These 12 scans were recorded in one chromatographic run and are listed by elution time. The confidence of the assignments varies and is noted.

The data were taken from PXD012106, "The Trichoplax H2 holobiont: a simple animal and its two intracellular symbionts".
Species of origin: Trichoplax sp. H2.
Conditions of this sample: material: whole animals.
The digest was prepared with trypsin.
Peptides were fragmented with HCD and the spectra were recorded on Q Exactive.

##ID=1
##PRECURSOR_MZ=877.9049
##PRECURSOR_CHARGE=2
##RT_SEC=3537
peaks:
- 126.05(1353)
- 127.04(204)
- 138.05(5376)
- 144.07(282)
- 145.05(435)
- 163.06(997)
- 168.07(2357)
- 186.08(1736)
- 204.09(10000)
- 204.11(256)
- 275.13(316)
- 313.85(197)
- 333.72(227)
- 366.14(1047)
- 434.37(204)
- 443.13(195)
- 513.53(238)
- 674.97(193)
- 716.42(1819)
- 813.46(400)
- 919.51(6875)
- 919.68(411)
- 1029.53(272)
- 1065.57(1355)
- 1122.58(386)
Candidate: SLEC(cam)C(cam)WRAAEMTLK
Reliability: 35%
Measured neutral mass: 1753.795 Da
Labelled peaks:
| m/z | ion |
|---|---|
| 919.51 | y8 |

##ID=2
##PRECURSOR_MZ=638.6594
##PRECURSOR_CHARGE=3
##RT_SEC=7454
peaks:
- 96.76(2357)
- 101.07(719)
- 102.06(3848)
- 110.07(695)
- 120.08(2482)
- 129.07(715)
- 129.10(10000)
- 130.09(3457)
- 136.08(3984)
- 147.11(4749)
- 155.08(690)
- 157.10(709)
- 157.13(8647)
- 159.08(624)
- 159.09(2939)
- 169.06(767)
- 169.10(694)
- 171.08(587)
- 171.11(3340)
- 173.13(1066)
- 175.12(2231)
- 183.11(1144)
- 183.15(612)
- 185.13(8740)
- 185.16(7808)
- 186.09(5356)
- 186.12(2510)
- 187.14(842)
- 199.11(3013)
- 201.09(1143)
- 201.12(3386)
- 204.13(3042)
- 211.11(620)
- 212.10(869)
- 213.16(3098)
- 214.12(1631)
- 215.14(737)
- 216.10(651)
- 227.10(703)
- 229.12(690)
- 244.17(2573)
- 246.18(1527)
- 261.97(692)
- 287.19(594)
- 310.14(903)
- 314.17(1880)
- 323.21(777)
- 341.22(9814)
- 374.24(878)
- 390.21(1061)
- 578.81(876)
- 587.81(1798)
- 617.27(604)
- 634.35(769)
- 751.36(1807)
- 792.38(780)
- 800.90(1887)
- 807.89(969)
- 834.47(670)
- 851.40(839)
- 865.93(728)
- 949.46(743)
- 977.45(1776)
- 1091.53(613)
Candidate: IAEVETDGNDRPLYPPK
Reliability: 90%
Mods: none; Explained intensity: 49%; Measured neutral mass: 1912.956 Da
Labelled peaks:
| m/z | ion |
|---|---|
| 147.11 | y1 |
| 244.17 | y2 |
| 341.22 | y3 |
| 171.11 | y3^2 |
| 578.81 | y10^2 |
| 751.36 | y13^2 |
| 800.90 | y14^2 |
| 185.13 | b2 |
| 314.17 | b3 |
| 129.10 | y1-18 |
| 130.09 | y1-17 |
| 323.21 | y3-18 |
| 792.38 | y14-17^2 |
| 157.13 | a2 |
| 102.06 | imm. E |
| 136.08 | imm. Y |

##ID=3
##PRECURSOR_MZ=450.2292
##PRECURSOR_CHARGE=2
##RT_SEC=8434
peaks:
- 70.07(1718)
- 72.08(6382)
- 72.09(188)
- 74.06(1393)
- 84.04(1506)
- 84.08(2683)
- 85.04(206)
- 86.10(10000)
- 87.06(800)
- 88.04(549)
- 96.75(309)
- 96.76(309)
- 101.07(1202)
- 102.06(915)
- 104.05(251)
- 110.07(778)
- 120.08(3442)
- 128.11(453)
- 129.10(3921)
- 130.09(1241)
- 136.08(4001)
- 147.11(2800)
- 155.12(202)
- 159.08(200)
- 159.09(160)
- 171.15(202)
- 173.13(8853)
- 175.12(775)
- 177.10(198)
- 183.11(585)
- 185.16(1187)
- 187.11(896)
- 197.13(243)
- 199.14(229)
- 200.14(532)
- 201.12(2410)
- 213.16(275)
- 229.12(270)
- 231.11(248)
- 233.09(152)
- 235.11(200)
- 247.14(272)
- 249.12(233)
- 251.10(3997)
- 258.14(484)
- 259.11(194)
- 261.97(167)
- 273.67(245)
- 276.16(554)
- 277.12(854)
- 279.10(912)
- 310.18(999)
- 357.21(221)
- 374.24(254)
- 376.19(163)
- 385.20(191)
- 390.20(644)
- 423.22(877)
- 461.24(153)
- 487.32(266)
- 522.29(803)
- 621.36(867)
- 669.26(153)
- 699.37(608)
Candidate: DYVVFEK
Reliability: 80%
Measured neutral mass: 898.444 Da
Labelled peaks:
| m/z | ion |
|---|---|
| 147.11 | y1 |
| 276.16 | y2 |
| 423.22 | y3 |
| 522.29 | y4 |
| 621.36 | y5 |
| 279.10 | b2 |
| 129.10 | y1-18 |
| 130.09 | y1-17 |
| 258.14 | y2-18 |
| 88.04 | a1 |
| 251.10 | a2 |
| 376.19 | int VFE |
| 72.08 | imm. V |
| 84.04 | imm. E-18 |
| 84.08 | imm. K-17 |
| 102.06 | imm. E |
| 120.08 | imm. F |
| 136.08 | imm. Y |

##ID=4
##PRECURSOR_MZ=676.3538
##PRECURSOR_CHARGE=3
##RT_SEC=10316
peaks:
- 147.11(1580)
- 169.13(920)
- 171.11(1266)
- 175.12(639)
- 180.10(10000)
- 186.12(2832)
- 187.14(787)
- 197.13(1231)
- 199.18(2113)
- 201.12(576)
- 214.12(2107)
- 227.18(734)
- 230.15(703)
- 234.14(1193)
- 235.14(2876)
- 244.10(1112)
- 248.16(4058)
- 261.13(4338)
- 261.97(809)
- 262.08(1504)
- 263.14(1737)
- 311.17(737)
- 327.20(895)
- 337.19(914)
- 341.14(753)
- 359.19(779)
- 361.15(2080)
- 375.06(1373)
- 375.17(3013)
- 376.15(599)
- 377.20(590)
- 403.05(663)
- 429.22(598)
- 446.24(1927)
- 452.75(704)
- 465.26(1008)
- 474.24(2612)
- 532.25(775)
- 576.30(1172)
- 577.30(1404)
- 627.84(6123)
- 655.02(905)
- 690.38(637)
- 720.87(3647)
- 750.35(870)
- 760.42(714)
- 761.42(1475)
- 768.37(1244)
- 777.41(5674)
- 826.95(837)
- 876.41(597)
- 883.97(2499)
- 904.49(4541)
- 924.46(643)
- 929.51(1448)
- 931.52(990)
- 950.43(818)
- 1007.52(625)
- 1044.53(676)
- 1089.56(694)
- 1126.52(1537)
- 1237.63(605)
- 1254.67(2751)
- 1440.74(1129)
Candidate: KM(ox)ITSIANDIELLGDYSK
Reliability: 40%
Measured neutral mass: 2026.040 Da
Labelled peaks:
| m/z | ion |
|---|---|
| 147.11 | y1 |
| 234.14 | y2 |
| 924.46 | y8 |
| 577.30 | b5 |
| 690.38 | b6 |
| 761.42 | b7 |
| 777.41 | y7-18 |
| 655.02 | precursor-64^3 |

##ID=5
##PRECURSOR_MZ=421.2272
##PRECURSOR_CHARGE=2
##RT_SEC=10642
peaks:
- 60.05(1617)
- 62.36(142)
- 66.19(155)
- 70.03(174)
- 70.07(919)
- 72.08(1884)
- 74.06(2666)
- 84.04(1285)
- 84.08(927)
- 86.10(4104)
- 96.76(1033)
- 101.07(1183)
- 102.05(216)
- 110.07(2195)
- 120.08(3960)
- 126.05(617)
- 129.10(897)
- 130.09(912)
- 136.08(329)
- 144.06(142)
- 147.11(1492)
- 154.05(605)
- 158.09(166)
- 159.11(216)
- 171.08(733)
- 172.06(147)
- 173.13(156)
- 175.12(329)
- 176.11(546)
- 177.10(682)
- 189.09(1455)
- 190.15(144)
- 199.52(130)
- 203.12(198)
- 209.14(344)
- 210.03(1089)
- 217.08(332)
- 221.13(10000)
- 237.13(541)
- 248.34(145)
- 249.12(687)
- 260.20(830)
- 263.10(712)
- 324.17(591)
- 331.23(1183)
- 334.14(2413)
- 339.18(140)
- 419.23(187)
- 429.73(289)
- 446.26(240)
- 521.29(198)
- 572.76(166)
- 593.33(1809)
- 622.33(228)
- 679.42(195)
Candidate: TFFDAIK
Reliability: 85%
Mods: none; Explained intensity: 60%; Measured neutral mass: 840.440 Da
Labelled peaks:
| m/z | ion |
|---|---|
| 147.11 | y1 |
| 260.20 | y2 |
| 331.23 | y3 |
| 446.26 | y4 |
| 593.33 | y5 |
| 249.12 | b2 |
| 129.10 | y1-18 |
| 130.09 | y1-17 |
| 74.06 | a1 |
| 221.13 | a2 |
| 263.10 | int FD |
| 334.14 | int FDA |
| 84.08 | imm. K-17 |
| 86.10 | imm. L/I |
| 120.08 | imm. F |

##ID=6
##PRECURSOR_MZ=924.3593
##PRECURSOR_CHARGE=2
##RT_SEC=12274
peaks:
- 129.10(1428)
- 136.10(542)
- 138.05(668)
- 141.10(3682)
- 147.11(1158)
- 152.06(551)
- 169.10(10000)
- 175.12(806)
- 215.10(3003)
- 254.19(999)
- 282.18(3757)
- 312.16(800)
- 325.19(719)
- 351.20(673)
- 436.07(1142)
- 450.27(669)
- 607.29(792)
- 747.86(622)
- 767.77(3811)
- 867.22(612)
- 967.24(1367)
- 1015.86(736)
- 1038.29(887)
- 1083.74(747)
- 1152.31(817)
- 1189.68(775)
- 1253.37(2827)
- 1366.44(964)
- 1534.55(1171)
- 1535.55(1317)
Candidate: none found
Measured neutral mass: 1846.704 Da

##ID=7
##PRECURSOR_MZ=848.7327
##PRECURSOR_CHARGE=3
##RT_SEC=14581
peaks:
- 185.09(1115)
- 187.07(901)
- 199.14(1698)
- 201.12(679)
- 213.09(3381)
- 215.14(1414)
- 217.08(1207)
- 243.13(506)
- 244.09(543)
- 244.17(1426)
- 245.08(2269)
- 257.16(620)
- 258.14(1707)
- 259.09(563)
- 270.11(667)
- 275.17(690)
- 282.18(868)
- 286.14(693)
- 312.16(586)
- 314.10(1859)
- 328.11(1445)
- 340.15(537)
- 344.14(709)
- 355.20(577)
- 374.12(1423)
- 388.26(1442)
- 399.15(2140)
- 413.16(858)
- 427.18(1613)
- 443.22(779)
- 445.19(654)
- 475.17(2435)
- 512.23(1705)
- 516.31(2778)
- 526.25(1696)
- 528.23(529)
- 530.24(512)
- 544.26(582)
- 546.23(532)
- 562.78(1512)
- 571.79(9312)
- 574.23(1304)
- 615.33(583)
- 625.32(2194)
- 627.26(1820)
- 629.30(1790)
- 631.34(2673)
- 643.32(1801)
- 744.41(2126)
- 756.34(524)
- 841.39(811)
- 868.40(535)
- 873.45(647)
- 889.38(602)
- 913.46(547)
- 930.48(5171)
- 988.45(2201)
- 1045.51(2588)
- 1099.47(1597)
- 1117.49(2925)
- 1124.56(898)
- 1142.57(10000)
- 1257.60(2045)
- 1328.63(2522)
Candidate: unassigned
Measured neutral mass: 2543.176 Da

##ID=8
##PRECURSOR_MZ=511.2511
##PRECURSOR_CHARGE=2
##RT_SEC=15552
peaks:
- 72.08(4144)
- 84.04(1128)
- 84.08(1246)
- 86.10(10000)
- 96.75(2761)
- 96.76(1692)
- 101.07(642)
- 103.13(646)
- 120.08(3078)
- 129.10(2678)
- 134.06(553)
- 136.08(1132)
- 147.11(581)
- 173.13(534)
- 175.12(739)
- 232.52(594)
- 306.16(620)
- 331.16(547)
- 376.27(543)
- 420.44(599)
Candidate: none found
Measured neutral mass: 1020.488 Da

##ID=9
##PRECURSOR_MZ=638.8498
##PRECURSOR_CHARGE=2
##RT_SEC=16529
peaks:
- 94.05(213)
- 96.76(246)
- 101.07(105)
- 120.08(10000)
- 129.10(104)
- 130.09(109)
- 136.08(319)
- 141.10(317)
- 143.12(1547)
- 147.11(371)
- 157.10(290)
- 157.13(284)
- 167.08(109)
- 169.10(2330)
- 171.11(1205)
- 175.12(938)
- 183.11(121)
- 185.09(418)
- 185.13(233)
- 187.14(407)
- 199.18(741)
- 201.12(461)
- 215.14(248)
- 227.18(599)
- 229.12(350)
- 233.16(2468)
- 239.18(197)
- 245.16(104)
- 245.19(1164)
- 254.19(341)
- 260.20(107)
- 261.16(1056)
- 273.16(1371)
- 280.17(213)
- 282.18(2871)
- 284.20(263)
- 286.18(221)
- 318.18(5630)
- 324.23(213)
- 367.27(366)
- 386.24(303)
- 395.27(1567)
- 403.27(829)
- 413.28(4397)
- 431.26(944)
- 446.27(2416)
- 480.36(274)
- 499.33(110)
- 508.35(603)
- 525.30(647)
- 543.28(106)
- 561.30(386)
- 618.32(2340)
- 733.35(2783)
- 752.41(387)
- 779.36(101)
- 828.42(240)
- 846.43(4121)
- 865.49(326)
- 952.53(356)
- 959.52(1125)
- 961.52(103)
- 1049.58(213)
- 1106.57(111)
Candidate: no reliable match
Measured neutral mass: 1275.685 Da

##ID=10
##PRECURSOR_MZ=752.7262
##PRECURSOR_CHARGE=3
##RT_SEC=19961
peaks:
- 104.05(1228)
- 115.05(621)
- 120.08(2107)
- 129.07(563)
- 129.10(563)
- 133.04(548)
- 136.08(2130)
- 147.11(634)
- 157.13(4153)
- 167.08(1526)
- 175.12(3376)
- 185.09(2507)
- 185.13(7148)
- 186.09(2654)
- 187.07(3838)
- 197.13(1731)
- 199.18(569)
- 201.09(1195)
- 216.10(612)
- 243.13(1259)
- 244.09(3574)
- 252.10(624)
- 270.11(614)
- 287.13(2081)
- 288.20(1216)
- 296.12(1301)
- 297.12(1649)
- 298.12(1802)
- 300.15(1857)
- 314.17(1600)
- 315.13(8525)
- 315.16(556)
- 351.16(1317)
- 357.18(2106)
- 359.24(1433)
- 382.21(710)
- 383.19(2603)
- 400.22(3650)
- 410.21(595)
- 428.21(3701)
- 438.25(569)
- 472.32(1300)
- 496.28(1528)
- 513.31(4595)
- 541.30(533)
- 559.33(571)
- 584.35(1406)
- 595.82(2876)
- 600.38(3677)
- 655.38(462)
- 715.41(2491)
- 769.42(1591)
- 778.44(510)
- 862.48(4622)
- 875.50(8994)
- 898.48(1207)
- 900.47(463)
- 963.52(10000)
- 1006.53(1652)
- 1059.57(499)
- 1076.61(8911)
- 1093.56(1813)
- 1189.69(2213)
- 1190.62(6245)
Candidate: QFIGISNNEELIENAAPQLR
Reliability: 90%
Mods: none; Explained intensity: 12%; Measured neutral mass: 2255.157 Da
Labelled peaks:
| m/z | ion |
|---|---|
| 175.12 | y1 |
| 288.20 | y2 |
| 513.31 | y4 |
| 584.35 | y5 |
| 655.38 | y6 |
| 769.42 | y7 |
| 898.48 | y8 |
| 559.33 | b5 |
| 496.28 | y4-17 |
| 120.08 | imm. F |
Another precursor seems to contribute: AGGEILTFDQLALR, charge 2, m/z 752.41; its peaks: b2 129.07, b3 186.09, b4 315.13, y3 359.24, b5 428.21, y4 472.32, b6 541.30, y5 600.38, y6 715.41, y7 862.48, y8 963.52, y9 1076.61, y10 1189.69

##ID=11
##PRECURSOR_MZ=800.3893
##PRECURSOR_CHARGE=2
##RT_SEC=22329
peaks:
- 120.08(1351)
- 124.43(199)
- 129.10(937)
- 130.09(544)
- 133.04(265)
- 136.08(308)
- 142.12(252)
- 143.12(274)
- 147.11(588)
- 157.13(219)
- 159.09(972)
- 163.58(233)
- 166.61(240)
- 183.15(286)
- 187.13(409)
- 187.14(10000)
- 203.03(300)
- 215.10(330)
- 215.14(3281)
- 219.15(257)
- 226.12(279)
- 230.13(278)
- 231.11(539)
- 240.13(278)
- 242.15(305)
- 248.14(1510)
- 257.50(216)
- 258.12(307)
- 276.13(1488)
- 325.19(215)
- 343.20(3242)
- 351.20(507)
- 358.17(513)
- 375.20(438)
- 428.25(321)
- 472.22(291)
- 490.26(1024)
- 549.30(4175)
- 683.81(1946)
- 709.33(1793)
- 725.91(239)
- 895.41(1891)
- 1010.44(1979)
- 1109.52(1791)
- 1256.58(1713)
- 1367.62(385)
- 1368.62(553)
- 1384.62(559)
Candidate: no confident match
Measured neutral mass: 1598.764 Da

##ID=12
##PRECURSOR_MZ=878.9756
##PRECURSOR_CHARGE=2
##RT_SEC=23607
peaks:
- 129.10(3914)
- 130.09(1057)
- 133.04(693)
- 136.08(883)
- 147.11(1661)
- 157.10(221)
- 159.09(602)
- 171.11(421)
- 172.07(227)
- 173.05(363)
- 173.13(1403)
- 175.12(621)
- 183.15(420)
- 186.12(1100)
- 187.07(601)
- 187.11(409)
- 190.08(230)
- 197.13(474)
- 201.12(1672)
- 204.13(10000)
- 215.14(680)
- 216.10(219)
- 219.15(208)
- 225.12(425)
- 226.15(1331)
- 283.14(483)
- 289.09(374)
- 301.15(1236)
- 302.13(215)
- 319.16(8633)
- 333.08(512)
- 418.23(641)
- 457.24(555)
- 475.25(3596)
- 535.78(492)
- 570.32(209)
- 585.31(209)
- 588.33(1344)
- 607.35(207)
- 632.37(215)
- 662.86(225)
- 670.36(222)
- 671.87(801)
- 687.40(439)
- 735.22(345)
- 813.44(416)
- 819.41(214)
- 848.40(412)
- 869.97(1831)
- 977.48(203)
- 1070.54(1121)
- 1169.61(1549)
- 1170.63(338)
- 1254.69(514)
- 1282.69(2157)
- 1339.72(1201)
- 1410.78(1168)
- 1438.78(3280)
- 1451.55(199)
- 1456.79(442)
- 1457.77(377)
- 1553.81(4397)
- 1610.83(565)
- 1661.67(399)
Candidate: unknown
Measured neutral mass: 1755.937 Da